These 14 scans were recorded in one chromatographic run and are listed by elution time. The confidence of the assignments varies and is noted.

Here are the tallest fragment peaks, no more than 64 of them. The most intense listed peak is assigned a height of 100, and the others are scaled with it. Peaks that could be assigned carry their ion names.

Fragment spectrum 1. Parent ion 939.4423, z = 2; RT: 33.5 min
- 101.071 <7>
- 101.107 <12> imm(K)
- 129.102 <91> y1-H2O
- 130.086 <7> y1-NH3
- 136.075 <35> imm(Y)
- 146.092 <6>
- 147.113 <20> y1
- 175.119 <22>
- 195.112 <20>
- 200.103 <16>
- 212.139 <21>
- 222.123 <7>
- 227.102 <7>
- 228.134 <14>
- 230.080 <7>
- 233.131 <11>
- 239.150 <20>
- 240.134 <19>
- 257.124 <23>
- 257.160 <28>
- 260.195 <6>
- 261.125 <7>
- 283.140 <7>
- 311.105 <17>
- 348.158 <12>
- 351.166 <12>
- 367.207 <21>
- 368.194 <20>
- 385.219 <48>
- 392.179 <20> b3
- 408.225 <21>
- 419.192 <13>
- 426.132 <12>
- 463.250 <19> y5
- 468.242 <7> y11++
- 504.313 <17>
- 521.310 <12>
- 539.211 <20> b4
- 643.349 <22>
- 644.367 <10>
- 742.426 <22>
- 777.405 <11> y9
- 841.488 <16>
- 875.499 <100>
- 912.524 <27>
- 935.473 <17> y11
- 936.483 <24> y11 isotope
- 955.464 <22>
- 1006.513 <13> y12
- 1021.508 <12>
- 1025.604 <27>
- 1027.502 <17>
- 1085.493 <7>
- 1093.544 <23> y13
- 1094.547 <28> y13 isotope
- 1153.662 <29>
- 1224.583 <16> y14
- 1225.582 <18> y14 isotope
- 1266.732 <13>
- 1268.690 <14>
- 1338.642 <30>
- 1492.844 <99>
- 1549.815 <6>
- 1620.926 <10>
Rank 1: LDYM[Oxidation]IMSAGTGGTVSGTAK picked at isotope +2 [confident]

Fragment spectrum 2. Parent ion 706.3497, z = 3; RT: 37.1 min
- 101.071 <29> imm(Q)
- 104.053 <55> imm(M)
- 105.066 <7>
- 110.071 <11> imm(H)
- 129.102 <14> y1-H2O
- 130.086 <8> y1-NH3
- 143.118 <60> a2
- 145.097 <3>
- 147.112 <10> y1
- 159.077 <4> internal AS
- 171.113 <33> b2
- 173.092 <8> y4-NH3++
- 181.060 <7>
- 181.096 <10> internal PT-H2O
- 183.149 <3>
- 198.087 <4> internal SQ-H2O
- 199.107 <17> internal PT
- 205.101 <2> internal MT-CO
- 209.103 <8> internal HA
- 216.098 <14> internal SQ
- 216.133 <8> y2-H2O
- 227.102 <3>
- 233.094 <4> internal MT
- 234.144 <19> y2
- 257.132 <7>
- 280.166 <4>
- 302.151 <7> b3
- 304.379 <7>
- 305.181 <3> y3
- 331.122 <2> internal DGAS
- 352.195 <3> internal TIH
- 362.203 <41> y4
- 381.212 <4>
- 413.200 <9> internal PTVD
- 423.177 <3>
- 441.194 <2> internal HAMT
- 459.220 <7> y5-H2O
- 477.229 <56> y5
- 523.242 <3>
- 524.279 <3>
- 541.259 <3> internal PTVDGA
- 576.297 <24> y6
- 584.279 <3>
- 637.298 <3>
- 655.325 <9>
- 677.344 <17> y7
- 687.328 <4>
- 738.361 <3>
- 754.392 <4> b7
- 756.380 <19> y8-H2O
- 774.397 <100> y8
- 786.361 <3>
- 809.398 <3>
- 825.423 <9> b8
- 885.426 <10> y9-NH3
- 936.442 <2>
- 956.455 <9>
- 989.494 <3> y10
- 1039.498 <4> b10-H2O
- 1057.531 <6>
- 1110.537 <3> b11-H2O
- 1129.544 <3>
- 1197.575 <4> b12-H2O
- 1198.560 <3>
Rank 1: GLMTTIHAMTASQPTVDGASK [confident]

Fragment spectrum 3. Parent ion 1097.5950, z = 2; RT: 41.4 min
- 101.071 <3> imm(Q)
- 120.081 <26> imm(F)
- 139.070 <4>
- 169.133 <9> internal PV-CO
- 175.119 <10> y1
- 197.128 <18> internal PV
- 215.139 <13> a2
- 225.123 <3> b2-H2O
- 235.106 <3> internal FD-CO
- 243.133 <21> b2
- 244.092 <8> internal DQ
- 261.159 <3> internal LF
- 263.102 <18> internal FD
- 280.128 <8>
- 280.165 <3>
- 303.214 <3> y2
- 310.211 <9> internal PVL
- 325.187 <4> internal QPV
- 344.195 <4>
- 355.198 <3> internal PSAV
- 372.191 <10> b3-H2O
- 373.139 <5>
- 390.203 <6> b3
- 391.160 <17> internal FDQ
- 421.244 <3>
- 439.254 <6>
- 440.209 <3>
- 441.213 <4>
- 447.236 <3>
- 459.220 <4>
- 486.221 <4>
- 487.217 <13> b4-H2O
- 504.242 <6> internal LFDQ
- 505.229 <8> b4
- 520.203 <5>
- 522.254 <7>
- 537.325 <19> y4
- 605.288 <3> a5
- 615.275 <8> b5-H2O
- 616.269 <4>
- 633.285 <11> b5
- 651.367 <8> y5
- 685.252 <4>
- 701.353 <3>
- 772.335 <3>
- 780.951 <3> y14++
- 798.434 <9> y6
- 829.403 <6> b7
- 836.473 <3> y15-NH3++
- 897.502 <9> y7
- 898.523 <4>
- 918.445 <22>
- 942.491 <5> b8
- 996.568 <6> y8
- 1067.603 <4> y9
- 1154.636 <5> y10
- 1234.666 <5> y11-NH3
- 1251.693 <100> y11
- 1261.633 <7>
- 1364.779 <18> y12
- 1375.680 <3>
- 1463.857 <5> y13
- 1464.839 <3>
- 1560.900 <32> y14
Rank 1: ELFDQPVLPSAVVFNPHKR picked at isotope +1 [confident]

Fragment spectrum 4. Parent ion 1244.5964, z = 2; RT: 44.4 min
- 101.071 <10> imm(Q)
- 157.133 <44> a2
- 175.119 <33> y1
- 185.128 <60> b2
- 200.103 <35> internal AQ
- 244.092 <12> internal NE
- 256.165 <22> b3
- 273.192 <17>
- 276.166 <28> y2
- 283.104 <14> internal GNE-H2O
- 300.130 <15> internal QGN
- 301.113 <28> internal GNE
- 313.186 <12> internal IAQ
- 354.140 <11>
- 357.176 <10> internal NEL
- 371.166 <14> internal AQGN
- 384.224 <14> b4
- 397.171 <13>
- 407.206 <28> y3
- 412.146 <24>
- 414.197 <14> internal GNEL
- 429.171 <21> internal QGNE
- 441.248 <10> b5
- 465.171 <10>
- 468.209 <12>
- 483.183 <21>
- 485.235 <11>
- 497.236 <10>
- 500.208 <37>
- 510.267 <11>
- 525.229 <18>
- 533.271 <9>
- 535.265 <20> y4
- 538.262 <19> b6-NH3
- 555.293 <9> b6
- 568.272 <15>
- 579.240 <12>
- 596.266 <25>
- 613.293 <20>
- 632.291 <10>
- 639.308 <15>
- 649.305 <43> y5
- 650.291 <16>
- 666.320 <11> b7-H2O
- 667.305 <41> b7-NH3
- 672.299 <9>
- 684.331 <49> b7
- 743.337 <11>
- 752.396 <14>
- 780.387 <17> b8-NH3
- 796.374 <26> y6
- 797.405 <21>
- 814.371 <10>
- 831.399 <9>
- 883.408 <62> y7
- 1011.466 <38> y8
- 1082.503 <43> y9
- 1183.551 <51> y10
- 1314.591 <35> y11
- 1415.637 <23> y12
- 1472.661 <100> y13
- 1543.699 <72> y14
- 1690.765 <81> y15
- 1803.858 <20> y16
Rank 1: AIAQGNELFAGTMTAQSFNQMTR picked at isotope +1 [confident]

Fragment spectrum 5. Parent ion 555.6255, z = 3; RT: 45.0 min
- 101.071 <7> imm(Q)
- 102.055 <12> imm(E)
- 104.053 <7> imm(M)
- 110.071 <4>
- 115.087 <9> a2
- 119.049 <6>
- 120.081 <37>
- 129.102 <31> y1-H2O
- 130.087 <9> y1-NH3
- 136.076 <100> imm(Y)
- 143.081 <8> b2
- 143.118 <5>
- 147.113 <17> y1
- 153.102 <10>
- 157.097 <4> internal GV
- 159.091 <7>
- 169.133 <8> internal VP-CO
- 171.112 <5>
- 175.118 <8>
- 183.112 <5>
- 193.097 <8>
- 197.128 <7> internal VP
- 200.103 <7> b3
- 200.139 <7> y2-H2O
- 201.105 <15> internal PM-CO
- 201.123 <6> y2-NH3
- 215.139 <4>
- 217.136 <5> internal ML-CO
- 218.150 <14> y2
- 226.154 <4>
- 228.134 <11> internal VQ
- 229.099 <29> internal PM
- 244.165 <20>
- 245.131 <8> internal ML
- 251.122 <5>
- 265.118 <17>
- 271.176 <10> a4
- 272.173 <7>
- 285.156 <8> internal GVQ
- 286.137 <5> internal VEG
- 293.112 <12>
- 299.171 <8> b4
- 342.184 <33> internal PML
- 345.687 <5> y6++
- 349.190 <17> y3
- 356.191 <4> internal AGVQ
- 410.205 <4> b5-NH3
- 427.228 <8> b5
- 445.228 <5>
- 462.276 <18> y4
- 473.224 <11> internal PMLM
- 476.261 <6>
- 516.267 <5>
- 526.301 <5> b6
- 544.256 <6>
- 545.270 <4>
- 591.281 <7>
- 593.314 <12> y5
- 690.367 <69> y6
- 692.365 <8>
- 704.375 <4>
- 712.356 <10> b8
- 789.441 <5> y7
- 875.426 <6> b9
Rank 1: AAGVQVEGYVPMLMAK picked at isotope +1 [confident]

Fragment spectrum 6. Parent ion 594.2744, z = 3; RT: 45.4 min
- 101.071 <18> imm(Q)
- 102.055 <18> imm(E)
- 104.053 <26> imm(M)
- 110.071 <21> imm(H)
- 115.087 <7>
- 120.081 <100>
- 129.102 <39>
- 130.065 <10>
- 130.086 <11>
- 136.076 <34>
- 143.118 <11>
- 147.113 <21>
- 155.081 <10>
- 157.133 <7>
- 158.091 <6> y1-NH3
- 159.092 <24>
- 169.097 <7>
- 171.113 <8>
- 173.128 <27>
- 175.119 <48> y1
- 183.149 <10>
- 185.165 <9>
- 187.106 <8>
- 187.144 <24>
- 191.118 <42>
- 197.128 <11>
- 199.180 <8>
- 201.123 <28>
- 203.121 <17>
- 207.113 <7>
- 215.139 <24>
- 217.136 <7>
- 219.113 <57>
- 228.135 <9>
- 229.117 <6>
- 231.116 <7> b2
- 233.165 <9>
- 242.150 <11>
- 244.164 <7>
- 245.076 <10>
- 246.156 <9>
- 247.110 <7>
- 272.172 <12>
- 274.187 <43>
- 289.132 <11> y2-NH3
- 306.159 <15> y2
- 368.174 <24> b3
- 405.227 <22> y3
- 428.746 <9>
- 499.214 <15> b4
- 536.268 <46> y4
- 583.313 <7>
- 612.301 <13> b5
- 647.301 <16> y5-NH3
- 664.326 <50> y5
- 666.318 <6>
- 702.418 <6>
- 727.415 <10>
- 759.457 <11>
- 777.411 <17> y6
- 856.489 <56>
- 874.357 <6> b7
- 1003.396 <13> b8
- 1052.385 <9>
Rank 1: MVHMLM[Oxidation]DELQMVMR picked at isotope +1 [confident]

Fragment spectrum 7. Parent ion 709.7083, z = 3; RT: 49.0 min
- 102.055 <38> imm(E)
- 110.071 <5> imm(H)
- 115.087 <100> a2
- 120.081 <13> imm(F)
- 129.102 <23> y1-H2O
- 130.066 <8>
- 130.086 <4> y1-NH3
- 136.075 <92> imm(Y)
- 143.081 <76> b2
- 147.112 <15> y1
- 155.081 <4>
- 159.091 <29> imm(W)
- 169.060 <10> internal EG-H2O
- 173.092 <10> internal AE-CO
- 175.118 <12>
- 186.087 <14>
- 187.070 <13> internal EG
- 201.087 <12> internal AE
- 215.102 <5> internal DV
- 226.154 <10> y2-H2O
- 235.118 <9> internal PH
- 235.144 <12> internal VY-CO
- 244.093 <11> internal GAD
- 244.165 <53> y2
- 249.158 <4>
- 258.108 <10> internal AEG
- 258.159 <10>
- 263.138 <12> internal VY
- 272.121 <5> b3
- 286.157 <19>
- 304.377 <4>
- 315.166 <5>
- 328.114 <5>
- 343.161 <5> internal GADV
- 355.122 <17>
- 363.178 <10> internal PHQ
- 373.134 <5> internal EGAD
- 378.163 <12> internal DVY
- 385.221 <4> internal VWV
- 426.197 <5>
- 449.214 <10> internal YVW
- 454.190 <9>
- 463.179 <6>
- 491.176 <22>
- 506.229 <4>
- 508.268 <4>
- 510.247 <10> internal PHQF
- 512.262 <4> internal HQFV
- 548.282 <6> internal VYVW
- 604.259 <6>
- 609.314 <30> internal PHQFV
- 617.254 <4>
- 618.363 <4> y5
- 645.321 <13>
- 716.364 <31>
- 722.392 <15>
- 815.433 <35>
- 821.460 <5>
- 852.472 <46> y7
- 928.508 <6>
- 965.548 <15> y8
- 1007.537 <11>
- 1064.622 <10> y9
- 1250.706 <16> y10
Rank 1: AAEGADVYVWVLPHQFVPK picked at isotope +1 [confident]

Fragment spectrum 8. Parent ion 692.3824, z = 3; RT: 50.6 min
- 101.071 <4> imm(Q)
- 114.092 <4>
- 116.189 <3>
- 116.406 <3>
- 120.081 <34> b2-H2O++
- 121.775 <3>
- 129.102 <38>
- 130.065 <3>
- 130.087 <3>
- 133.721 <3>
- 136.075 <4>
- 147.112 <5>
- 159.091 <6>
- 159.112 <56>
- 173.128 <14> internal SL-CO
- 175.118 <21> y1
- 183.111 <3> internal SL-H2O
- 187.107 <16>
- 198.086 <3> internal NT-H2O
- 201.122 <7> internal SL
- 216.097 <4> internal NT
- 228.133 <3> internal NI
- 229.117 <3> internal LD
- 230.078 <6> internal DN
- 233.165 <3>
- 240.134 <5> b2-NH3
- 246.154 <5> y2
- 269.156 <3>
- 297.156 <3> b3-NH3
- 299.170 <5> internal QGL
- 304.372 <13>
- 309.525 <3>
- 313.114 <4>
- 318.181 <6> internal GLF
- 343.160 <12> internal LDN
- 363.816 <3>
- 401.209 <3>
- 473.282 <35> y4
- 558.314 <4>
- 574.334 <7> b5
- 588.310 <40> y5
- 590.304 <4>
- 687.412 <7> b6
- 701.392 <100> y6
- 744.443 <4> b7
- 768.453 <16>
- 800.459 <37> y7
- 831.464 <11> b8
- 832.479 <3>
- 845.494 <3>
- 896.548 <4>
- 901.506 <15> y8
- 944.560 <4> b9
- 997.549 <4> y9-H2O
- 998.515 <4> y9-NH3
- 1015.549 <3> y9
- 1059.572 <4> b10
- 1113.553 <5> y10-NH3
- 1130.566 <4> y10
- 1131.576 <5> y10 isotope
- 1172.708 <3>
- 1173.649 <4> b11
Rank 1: KQGLFLGSLDNTVLDNIAR picked at isotope +1 [confident]

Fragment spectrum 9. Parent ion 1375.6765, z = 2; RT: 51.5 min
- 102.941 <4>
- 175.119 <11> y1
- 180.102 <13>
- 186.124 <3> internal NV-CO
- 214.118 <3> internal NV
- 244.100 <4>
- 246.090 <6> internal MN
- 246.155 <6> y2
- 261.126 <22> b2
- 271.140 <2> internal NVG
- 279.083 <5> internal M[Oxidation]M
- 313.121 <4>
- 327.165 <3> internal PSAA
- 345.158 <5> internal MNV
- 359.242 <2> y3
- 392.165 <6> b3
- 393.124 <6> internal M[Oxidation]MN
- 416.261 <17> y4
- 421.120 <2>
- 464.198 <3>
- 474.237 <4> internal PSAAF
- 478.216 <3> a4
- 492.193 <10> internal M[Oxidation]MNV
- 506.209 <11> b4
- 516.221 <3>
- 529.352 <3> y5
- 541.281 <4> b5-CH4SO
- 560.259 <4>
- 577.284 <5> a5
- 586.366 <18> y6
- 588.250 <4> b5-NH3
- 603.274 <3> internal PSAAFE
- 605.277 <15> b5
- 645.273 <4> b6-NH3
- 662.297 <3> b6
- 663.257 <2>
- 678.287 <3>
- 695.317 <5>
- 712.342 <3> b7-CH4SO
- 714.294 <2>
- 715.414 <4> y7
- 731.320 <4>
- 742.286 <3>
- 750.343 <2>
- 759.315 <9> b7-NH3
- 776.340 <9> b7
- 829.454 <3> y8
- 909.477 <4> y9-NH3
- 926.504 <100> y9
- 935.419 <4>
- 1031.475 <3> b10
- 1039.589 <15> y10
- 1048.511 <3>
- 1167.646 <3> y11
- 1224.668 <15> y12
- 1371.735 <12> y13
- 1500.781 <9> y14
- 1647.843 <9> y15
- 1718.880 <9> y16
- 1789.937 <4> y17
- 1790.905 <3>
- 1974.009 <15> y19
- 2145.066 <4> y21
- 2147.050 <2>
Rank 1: IM[Oxidation]MNVGNPSAAFEFGQIPNEGIGLAR picked at isotope +1 [probable]

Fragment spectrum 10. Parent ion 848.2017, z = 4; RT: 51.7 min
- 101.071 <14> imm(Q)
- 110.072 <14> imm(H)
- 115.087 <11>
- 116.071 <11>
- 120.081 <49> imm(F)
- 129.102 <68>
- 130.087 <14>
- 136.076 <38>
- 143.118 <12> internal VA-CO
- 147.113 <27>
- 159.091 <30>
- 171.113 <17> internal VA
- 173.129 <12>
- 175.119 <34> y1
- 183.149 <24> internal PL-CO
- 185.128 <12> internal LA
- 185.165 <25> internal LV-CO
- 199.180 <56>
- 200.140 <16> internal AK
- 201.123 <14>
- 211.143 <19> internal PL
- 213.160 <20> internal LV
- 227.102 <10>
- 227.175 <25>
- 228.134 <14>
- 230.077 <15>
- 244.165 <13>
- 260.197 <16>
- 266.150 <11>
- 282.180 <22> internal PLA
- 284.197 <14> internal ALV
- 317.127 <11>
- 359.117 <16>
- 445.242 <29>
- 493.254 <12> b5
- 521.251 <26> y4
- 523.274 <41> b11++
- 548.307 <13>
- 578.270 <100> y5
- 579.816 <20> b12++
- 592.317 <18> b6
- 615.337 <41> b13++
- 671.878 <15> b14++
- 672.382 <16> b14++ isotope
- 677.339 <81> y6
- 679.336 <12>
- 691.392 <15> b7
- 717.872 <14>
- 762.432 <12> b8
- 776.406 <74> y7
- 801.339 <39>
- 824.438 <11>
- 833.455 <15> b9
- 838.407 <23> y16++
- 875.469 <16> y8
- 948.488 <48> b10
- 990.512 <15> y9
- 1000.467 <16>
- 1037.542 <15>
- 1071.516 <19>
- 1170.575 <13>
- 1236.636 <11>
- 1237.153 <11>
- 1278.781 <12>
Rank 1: NGAHLVVAADPLALVAAKPPSEFGADVVVGSMQR picked at isotope +3 [confident]

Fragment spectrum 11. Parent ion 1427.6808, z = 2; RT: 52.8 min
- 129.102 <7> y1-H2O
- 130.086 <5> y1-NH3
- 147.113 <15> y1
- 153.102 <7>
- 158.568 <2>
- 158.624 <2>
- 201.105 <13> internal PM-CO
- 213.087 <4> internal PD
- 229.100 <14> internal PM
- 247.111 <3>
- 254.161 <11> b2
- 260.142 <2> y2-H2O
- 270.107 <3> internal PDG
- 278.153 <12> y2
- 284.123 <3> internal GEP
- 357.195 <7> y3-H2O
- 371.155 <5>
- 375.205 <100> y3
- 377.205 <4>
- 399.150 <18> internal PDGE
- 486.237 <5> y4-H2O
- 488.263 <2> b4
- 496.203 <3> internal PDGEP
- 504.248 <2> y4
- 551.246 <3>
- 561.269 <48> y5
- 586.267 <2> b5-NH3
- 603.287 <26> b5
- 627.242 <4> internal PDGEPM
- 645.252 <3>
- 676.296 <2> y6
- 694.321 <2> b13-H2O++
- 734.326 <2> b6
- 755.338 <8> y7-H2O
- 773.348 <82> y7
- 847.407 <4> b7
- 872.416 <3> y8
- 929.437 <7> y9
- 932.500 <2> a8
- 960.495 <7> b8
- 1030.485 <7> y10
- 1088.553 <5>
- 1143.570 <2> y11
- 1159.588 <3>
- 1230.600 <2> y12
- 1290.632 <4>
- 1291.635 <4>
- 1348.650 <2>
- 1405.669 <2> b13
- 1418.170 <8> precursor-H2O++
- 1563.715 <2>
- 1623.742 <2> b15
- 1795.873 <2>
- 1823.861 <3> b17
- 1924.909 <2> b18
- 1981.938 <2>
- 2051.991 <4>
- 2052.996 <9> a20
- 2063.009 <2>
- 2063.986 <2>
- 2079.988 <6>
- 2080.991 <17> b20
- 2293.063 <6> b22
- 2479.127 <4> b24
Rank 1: RPAYDMLIQ[Deamidated]AMGGSMSITGVPDGEPMK picked at isotope +1 [probable]

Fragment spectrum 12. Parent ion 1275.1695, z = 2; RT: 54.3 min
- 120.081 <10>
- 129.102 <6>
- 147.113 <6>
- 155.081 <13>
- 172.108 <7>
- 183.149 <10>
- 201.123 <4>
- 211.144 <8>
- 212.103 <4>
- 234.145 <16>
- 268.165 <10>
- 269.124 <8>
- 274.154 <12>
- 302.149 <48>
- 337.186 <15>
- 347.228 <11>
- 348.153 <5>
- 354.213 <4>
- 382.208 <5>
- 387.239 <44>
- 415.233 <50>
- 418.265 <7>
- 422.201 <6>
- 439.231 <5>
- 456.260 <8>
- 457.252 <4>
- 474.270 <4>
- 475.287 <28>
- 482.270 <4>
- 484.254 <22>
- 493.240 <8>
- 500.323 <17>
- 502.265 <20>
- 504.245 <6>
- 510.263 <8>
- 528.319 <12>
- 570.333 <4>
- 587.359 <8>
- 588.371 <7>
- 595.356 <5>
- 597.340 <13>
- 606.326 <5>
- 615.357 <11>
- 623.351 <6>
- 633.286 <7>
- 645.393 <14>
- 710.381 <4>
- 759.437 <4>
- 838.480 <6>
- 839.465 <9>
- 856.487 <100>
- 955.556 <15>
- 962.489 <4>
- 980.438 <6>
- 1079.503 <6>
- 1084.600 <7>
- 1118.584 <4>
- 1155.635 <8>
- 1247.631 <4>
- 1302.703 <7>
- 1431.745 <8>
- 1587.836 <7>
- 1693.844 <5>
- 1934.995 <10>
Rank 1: not identified

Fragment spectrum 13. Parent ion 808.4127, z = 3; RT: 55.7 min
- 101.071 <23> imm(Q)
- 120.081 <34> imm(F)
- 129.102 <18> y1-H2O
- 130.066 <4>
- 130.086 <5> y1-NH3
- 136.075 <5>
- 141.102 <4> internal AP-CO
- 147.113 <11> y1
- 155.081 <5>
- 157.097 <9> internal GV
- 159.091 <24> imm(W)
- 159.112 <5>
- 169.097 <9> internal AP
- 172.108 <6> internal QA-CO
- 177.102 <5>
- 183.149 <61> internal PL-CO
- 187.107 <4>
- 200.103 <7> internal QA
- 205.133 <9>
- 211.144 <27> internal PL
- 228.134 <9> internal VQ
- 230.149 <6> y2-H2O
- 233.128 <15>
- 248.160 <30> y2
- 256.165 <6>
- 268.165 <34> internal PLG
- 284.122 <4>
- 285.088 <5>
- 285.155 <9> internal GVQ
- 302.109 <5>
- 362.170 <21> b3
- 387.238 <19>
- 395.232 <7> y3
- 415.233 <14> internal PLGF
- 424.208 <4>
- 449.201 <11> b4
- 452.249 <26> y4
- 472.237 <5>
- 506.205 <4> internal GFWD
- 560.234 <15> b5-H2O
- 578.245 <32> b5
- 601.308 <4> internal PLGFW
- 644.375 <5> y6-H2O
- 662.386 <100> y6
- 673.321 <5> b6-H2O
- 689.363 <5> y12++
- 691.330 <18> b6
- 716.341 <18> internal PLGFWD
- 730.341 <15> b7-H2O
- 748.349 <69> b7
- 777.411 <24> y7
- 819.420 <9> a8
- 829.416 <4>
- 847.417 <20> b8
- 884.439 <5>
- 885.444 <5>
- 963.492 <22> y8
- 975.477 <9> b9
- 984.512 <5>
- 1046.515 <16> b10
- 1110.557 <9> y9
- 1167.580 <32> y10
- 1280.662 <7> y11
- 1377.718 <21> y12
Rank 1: AFE[Methyl]SELGVQAPLGFWDPIGFTK [unlikely]

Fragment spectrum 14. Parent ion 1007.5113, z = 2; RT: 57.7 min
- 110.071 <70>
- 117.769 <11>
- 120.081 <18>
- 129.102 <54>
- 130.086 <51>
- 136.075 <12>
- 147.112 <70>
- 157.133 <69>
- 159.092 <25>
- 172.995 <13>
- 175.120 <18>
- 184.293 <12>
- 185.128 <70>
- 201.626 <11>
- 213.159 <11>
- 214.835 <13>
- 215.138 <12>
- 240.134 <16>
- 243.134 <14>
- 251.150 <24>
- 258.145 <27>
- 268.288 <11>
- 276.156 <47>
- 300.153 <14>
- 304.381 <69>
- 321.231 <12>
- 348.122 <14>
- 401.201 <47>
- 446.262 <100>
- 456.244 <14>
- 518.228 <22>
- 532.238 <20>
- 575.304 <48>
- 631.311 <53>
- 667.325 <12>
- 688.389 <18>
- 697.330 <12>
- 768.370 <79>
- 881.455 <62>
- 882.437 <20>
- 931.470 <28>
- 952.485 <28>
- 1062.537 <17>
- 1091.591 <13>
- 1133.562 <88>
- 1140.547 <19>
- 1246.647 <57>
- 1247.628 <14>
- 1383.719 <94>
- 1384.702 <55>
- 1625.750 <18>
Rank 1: no peptide assigned

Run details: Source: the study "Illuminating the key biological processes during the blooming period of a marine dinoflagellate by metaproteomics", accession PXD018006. Source organism: Prorocentrum donghaiense. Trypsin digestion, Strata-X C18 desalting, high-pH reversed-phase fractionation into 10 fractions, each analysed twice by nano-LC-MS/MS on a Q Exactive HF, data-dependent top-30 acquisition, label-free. Sample details: material: cells (field phytoplankton); setting: coastal sea, dinoflagellate bloom area; extract: tryptic peptides, high-pH reversed-phase fraction. Digestion of the proteins employed trypsin. Instrument = Q Exactive HF; fragmentation = HCD.